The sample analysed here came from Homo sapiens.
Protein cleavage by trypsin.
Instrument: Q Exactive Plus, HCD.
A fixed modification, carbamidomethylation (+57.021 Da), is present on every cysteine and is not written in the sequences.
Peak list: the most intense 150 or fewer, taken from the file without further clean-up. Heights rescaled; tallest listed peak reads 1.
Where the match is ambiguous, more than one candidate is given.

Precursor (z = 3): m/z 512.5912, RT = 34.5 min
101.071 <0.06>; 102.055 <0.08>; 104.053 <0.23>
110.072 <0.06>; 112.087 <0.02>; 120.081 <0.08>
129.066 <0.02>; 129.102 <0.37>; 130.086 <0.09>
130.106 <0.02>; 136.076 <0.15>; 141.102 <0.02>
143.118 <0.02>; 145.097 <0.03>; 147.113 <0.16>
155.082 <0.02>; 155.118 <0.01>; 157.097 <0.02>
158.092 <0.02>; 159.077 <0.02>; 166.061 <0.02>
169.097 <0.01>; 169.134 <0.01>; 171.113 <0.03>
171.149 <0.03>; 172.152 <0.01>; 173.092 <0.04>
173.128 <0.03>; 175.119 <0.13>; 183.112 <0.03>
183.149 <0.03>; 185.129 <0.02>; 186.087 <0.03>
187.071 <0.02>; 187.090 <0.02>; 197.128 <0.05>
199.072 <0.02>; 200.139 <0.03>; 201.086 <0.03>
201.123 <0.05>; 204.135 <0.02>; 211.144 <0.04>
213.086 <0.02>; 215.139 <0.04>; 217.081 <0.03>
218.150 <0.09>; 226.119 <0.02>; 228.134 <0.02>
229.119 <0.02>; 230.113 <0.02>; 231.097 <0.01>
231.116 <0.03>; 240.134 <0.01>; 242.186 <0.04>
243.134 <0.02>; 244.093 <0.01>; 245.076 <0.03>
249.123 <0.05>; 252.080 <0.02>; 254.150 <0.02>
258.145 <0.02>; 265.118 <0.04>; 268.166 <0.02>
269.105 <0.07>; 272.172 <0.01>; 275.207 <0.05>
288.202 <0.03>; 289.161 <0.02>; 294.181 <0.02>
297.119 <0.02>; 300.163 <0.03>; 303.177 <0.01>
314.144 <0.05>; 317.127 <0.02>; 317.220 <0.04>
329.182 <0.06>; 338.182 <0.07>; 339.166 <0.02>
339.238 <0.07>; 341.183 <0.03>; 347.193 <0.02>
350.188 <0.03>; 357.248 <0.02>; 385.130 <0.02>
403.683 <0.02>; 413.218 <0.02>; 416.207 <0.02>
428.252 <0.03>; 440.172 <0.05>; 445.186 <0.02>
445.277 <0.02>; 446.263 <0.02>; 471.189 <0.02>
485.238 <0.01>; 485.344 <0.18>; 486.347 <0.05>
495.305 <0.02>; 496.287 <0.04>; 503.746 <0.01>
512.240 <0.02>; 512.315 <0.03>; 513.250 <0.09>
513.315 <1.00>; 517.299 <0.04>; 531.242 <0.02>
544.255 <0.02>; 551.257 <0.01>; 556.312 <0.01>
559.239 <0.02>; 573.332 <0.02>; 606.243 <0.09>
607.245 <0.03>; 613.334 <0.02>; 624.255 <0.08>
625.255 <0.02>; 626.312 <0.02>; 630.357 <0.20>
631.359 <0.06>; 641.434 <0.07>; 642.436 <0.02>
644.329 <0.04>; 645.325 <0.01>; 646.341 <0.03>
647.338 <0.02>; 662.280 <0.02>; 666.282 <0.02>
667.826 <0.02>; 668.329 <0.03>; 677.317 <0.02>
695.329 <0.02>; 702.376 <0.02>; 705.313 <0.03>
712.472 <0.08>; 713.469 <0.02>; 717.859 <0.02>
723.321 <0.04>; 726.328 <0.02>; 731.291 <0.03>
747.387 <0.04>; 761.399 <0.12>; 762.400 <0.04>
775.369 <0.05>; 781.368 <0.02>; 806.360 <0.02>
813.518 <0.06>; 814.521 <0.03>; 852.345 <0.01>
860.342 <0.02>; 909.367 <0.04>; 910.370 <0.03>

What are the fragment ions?
101.071 imm. Q, 102.055 imm. E, 104.053 imm. M, 129.102 y1-H2O, 130.086 y1-NH3, 130.106 y1-H2O isotope, 147.113 y1, 200.139 y2-H2O, 201.123 y2-NH3, 218.150 y2, 242.186 b2, 314.144 internal GQQ, 317.127 internal MGQ, 317.220 y3, 428.252 b4, 445.186 internal MGQQ, 445.277 y4, 556.312 y5-NH3, 573.332 y5, 613.334 y6-NH3, 626.312 b6-H2O, 630.357 y6, 631.359 y6 isotope, 644.329 b6, 695.329 b13++, 761.399 y7, 762.400 y7 isotope, 775.369 b7

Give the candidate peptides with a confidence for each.
LKEGDTMMGQQVAK (0.99)

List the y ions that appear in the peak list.
y1, y2, y3, y4, y5, y6 and y7.

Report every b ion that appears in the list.
b2, b4, b6, b7 and b13.

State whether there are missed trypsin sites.
The enzyme failed to cut after K2, giving a count of 1.

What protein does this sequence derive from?
Prostaglandin reductase 1 (PTGR1, Q14914), residues 57 to 70.